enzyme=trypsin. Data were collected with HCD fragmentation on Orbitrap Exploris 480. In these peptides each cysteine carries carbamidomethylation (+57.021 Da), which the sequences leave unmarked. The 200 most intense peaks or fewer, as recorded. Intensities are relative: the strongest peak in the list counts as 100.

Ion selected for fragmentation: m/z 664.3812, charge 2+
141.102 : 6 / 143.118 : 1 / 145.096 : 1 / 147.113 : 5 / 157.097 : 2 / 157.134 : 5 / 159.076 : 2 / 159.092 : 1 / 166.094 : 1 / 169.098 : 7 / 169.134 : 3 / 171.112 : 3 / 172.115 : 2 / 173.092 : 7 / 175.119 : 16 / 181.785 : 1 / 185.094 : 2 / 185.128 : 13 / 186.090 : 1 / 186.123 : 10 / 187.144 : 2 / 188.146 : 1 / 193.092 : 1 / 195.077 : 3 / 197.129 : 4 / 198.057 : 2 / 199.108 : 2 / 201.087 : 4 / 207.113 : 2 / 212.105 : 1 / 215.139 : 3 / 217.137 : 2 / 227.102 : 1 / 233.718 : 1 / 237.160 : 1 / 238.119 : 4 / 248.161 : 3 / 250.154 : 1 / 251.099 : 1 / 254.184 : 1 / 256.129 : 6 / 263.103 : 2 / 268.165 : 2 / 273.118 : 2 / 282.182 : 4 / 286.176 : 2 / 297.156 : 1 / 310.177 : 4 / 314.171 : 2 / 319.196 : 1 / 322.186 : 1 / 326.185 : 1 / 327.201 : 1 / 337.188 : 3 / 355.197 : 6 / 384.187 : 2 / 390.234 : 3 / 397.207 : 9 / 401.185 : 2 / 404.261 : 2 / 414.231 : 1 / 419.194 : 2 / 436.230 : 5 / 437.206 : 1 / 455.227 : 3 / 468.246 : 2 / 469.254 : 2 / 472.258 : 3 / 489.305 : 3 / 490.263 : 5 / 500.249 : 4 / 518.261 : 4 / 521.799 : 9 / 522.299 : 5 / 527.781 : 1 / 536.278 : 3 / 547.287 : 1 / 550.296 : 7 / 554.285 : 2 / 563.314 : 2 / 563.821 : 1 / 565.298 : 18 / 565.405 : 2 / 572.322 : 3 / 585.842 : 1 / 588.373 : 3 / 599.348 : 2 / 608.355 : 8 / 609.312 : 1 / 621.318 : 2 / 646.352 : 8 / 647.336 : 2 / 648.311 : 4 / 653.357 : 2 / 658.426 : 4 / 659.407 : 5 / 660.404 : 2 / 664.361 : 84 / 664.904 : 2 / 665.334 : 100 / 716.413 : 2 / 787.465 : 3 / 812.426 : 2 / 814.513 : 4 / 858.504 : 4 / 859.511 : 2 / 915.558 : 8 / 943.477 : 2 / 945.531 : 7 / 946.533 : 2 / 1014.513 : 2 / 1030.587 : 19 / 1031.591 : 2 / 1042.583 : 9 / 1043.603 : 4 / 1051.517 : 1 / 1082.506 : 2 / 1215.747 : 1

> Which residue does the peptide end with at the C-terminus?
Lysine, i.e. K.

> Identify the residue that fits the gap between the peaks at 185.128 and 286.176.
The gap is 101.048, which matches threonine (T), residue mass 101.048.

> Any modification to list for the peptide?
No.

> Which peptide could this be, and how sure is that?
1) IATPSAQAVVAATK | almost certain, 99%

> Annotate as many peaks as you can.
* 147.113 = y1
* 157.134 = a2
* 185.128 = b2
* 238.119 = PSA-H2O internal
* 248.161 = y2
* 256.129 = PSA internal
* 268.165 = b3-H2O
* 286.176 = b3
* 319.196 = y3
* 384.187 = PSAQ internal
* 390.234 = y4
* 455.227 = PSAQA internal
* 489.305 = y5
* 521.799 = y11(2+)
* 522.299 = y11(2+) isotope
* 563.314 = y12-H2O(2+)
* 563.821 = y12-H2O(2+) isotope
* 572.322 = y12(2+)
* 588.373 = y6
* 659.407 = y7
* 787.465 = y8
* 858.504 = y9
* 859.511 = y9 isotope
* 945.531 = y10
* 946.533 = y10 isotope
* 1042.583 = y11

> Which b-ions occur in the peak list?
b2 and b3.

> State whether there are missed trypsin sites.
No.

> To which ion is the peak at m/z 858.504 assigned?
m/z 858.504 is y9: the last 9 residues (AQAVVAATK), charge 1+.